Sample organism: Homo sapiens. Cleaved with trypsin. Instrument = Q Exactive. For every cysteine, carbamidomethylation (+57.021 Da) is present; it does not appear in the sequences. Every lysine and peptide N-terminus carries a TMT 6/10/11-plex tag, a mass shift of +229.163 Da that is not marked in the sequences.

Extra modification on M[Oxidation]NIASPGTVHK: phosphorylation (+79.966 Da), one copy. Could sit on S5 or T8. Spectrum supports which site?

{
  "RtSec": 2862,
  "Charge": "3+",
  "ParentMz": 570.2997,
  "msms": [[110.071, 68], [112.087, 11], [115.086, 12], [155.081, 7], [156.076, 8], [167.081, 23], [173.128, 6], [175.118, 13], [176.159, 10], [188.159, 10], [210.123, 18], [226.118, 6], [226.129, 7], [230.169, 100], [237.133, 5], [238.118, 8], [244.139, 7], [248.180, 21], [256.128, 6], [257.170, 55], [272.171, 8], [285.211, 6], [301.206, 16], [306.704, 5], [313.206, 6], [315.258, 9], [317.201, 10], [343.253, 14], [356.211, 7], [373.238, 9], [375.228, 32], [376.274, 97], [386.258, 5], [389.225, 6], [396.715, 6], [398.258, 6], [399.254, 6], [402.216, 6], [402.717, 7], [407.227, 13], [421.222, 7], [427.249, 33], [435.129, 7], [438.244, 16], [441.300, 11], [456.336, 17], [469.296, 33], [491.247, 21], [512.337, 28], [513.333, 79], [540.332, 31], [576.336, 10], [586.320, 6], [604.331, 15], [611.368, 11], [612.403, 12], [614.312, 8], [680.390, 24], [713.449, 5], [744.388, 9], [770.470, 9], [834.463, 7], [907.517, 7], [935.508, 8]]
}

The assignment to S5 agrees with y4 at 713.449 and y5 at 770.470, while the assignment to T8 does not. The site turns out to be S5: M[Oxidation]NIAS[Phospho]PGTVHK.

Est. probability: 99%
Labelled peaks: imm H 110.071, intact tag 230.169, internal PGT-H2O 238.118, internal PGT 256.128, y2++ 257.170, y3++ 306.704, y1 376.274, b2-CH4SO 427.249, b2 491.247, y2 513.333, b3-CH4SO 540.332, a3 576.336, b3-H2O 586.320, b3 604.331, b4-CH4SO 611.368, y3 612.403, y4 713.449, b5-H3PO4 744.388, y5 770.470